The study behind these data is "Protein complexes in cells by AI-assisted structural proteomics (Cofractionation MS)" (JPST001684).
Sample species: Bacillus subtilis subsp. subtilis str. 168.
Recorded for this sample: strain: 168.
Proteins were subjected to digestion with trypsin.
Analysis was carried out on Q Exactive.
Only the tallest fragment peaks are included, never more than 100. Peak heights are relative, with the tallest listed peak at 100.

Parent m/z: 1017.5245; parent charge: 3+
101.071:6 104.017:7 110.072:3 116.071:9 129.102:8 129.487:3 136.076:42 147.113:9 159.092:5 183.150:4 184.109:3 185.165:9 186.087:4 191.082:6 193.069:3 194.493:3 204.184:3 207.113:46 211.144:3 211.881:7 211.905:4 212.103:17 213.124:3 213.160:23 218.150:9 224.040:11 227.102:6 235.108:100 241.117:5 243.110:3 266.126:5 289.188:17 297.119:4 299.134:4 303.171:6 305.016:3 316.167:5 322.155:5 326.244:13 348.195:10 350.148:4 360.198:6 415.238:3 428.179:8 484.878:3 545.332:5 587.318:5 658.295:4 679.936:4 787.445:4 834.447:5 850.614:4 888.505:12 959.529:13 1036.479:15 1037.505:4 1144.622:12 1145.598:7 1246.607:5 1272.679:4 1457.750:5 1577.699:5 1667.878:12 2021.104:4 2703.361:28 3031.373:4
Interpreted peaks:
147.113  y1 +K
218.150  y2 +A
289.188  y3 +A
545.332  y5 +E[Methyl]I
787.445  y7 +EI
888.505  y8 +T
959.529  y9 +A
1144.622  y11 +GQ
1272.679  y12 +Q
1457.750  y15 +GGA
1667.878  y17 +PL
834.447  y17++
2703.361  y26
235.108  b2 +YA
348.195  b3 +L
129.102  y1-H2O
1037.505  b20-H2O++
207.113  a2
183.150  int LP-CO
184.109  int PN-CO
186.087  int QG
211.144  int LP
212.103  int PN
266.126  int HQ
299.134  int PNS
428.179  int PNSE
101.071  immonium Q
110.072  immonium H
136.076  immonium Y
Match: YALPNSEVMIHQPLGGAQGQATEIE[Methyl]IAAK [35%]